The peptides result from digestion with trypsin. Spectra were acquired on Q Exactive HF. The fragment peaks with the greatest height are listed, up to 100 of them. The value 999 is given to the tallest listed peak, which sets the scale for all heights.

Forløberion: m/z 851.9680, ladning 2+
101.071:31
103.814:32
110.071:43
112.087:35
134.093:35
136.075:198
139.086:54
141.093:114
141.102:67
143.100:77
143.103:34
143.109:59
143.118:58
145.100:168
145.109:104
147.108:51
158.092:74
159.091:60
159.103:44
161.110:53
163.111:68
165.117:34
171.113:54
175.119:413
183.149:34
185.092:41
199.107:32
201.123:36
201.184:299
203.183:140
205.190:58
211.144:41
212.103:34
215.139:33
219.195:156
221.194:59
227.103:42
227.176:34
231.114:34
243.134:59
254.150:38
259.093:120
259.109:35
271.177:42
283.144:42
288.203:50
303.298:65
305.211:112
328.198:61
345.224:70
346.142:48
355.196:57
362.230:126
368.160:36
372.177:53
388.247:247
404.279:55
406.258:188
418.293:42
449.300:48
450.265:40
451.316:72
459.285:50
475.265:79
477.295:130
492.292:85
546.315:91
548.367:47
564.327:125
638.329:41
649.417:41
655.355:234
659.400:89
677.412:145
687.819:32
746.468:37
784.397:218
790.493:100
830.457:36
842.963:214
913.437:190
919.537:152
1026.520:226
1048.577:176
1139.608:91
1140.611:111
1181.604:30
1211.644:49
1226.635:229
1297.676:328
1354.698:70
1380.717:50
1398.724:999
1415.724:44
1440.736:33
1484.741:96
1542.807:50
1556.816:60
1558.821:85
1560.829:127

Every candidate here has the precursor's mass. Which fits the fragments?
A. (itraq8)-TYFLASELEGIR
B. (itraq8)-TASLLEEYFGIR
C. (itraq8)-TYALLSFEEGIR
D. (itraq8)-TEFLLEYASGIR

Candidate B, (itraq8)-TASLLEEYFGIR.

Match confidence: very high, 99%
Fragment ions: 175.119 = y1 | 288.203 = y2 | 345.224 = y3 | 492.292 = y4 | 655.355 = y5 | 784.397 = y6 | 913.437 = y7 | 1026.520 = y8 | 1139.608 = y9 | 1226.635 = y10 | 1297.676 = y11 | 406.258 = b1 | 477.295 = b2 | 564.327 = b3 | 677.412 = b4 | 790.493 = b5 | 919.537 = b6 | 1048.577 = b7 | 1211.644 = b8 | 1415.724 = b10 | 158.092 = y1-NH3 | 271.177 = y2-NH3 | 328.198 = y3-NH3 | 475.265 = y4-NH3 | 638.329 = y5-NH3 | 459.285 = b2-H2O | 546.315 = b3-H2O | 659.400 = b4-H2O | 449.300 = a2 | 649.417 = a4 | 842.963 = precursor-H2O 2+ | 143.118 = int. GI-CO | 171.113 = int. GI | 201.123 = int. SL | 215.139 = int. LE-CO | 227.176 = int. LL | 243.134 = int. LE | 259.093 = int. EE | 368.160 = int. YFG | 372.177 = int. LEE | 112.087 = immonium R-NH3 | 136.075 = immonium Y | 305.211 = cleaved tag | 1140.611 = y9 M+1